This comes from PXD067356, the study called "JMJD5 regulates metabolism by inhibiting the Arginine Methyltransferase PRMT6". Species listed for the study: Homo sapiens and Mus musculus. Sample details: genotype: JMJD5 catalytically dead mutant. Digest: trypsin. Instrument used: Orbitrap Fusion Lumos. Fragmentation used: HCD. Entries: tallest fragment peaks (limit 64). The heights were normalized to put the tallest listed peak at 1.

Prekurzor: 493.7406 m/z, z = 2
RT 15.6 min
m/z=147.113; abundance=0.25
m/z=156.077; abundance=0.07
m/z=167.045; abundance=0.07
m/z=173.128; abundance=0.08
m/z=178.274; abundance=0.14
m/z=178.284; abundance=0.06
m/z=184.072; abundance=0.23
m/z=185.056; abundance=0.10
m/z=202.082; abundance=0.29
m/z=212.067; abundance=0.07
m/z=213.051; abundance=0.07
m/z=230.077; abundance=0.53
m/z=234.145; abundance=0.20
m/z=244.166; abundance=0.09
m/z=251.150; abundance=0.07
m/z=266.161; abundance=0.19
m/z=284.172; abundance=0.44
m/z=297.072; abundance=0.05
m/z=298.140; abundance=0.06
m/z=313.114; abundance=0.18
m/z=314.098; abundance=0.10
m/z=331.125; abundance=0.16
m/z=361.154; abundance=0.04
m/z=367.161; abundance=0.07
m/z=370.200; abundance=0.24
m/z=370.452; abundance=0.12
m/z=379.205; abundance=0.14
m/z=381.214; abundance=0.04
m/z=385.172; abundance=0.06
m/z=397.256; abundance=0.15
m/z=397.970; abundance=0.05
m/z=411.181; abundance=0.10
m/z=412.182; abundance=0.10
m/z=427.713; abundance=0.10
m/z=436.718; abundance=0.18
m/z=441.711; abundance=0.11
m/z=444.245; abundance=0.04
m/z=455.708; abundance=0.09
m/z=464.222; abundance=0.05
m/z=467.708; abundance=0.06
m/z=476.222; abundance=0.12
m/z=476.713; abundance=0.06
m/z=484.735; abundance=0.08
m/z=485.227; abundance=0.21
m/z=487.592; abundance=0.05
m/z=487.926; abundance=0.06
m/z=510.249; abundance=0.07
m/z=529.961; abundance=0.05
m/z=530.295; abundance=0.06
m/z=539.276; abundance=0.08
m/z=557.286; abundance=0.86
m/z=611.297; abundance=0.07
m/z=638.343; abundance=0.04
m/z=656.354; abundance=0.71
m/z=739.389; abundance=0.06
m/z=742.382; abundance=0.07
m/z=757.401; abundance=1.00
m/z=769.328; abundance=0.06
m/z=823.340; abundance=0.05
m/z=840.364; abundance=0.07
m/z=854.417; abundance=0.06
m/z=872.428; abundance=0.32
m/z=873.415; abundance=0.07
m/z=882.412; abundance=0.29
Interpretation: NDTVC(+57.02)IHK (high, 99%)
Calculated monoisotopic mass: 985.4651 Da
Error: +1.6 ppm
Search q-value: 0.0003
Neutral mass: 985.467 Da
Stretches of unproven order: none
Fragment matches: 147.113 y1 | 202.082 a2 | 212.067 b2-18 | 213.051 b2-17 | 230.077 b2 | 251.150 int IH | 266.161 y2-18 | 284.172 y2 | 313.114 b3-18 | 314.098 b3-17 | 331.125 b3 | 361.154 int TVC(+57.02) | 370.200 y6-18^2 | 379.205 y6^2 | 397.256 y3 | 411.181 int C(+57.02)IH | 412.182 b4-18 | 427.713 y7-18^2 | 436.718 y7^2 | 484.735 parent-18^2 | 485.227 parent-17^2 | 510.249 int VC(+57.02)IH | 539.276 y4-18 | 557.286 y4 | 656.354 y5 | 739.389 y6-18 | 757.401 y6 | 823.340 b7-17 | 840.364 b7 | 854.417 y7-18 | 872.428 y7